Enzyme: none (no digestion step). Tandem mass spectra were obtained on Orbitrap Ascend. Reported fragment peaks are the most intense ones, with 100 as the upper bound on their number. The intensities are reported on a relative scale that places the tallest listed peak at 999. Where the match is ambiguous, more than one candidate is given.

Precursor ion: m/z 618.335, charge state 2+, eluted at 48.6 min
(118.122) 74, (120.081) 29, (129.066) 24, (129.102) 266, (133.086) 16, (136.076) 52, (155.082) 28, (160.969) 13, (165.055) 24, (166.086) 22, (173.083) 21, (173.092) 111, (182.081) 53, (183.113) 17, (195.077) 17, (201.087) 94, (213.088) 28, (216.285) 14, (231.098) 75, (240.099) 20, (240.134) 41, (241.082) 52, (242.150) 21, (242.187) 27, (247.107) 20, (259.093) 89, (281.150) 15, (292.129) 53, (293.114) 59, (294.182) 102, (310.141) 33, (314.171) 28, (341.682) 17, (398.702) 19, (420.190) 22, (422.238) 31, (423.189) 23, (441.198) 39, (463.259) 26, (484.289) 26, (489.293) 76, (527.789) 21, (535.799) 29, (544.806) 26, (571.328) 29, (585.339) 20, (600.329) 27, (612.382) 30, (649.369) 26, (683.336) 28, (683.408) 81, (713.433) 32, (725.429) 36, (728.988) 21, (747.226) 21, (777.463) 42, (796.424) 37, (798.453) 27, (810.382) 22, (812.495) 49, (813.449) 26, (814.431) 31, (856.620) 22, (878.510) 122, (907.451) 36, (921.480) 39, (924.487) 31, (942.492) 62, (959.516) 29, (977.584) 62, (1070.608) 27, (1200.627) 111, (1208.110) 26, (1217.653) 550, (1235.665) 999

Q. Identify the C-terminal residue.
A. F, that is, phenylalanine.

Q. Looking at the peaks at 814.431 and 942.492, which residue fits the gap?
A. They sit 128.061 apart, and that matches glutamine (Q) (residue mass 128.059).

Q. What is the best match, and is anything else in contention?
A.
#1 EEVTKNLQKF [99%]

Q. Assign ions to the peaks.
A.
F immonium 120.081
y1 166.086
a2 231.098
b2-18 241.082
b2 259.093
y2 294.182
y3 422.238
b4-18 441.198
internal KNLQ 484.289
y8^2 489.293
b9^2 535.799
y9-18^2 544.806
y5 649.369
b6-18 683.336
y6 777.463
b7-18 796.424
b7 814.431
y7 878.510
b8-18 924.487
b8 942.492
y8 977.584
parent 1235.665

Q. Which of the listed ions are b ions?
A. b2, b7, b8 and b9.

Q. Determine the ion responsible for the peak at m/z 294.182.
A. The peak at m/z 294.182 belongs to y2, i.e. the last 2 residues (KF), charge 1+.